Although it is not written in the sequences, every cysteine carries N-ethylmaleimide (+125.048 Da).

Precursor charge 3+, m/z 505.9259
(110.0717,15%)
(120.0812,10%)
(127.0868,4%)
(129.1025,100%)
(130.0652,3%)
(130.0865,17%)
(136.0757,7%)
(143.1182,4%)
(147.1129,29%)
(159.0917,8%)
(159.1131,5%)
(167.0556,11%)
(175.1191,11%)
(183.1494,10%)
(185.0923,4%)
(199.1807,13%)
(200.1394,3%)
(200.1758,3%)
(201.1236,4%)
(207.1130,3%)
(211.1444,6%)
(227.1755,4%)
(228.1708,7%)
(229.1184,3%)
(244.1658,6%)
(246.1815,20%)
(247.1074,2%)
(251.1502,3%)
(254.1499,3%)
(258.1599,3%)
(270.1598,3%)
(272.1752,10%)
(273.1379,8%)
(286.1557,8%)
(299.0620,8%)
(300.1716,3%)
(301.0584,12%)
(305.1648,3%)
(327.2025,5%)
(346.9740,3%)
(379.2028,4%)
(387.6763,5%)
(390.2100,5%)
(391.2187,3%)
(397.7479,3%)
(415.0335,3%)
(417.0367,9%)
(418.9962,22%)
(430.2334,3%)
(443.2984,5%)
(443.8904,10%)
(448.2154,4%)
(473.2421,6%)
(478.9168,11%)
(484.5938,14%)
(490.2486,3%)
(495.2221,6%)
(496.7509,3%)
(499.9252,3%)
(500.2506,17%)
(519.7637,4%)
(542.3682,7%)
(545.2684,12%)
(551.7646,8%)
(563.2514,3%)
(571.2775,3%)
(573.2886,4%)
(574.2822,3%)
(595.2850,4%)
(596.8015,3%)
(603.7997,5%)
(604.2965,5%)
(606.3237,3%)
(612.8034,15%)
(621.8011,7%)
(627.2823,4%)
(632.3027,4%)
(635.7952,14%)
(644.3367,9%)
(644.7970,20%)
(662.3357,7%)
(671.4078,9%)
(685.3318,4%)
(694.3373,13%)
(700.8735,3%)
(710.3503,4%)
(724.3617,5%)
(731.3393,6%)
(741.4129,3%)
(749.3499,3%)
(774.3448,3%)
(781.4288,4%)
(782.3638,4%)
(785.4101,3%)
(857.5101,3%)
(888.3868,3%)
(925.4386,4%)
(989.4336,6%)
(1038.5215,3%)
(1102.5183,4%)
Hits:
1) KVWLTNHM(ox)DEVK (prob. 99%)
Theoretical neutral mass: 1514.7551 Da
Mass error: +0.5 ppm
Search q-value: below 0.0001
Precursor neutral mass: 1514.756 Da
Residues whose order the peaks leave open: H7-M8
Annotation:
y1	147.11
y2	246.18
y4	490.25
y6	774.34
y6^2	387.68
y7	888.39
y8	989.43
y8^2	495.22
y9	1102.52
y9^2	551.76
y10^2	644.80
y11^2	694.34
b2	228.17
b9^2	571.28
b10^2	635.80
b11^2	685.33
y1-H2O	129.10
y1-NH3	130.09
y5-CH4SO	573.29
y6-CH4SO	710.35
y8-CH4SO	925.44
y9-CH4SO	1038.52
y9-CH4SO^2	519.76
y10-CH4SO^2	612.80
y11-CH4SO^2	662.34
b2-NH3	211.14
b10-NH3^2	627.28
a2	200.18
precursor-CH4SO^3	484.59
precursor-H2O^3	499.93
precursor-NH3^3	500.25
imm H	110.07
imm W	159.09

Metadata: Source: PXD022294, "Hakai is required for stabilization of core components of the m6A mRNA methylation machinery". Taxonomy: Drosophila melanogaster. Recorded for this sample: strain: S2R+; material: cells; genotype: control knockdown (lacZ dsRNA). The digesting enzyme was trypsin. The measurements used Q Exactive Plus as the mass spectrometer and HCD for fragmentation.